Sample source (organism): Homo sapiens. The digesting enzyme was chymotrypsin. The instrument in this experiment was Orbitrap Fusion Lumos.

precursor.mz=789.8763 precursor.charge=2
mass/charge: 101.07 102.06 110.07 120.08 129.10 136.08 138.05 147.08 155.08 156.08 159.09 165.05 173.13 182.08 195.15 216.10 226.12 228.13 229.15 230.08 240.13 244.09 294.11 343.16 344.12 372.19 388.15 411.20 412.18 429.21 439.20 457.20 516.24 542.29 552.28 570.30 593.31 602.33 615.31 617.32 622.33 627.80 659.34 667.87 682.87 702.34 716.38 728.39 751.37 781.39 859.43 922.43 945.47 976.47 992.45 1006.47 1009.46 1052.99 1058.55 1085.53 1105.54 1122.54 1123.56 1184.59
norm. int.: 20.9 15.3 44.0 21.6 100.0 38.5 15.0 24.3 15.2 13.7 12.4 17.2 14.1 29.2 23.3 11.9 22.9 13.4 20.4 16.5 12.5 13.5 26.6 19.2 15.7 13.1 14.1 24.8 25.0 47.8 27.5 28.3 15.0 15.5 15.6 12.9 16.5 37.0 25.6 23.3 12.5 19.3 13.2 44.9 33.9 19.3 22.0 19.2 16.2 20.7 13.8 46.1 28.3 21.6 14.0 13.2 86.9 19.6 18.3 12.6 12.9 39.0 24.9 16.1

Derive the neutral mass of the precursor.
(m/z − 1.00728) × 2 = 1577.738 Da.

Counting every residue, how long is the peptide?
16 residues.

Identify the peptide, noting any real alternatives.
#1 GGDGGLLSGNEKVTM[Oxidation]Q 0.99

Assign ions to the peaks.
1009.46 = y9 | 429.21 = a6 | 922.43 = y8 | 1122.54 = y10 | 457.20 = b6 | 945.47 = y9-CH4SO | 439.20 = b6-H2O | 294.11 = y2 | 147.08 = y1 | 101.07 = immonium Q | 343.16 = internal DGGL | 1058.55 = y10-CH4SO | 230.08 = b3 | 751.37 = y6 | 1184.59 = b13 | 344.12 = b5 | 552.28 = b7-H2O | 542.29 = a7 | 102.06 = immonium E | 388.15 = internal SGNE | 228.13 = internal GGL | 372.19 = internal NEK | 570.30 = b7 | 1105.54 = y10-NH3 | 1085.53 = b12 | 622.33 = y5

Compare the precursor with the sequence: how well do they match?
The computed m/z is 789.8750; the error is therefore +1.6 ppm.

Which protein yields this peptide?
Keratin, type I cytoskeletal 10 (KRT10, P13645), residues 136 to 151.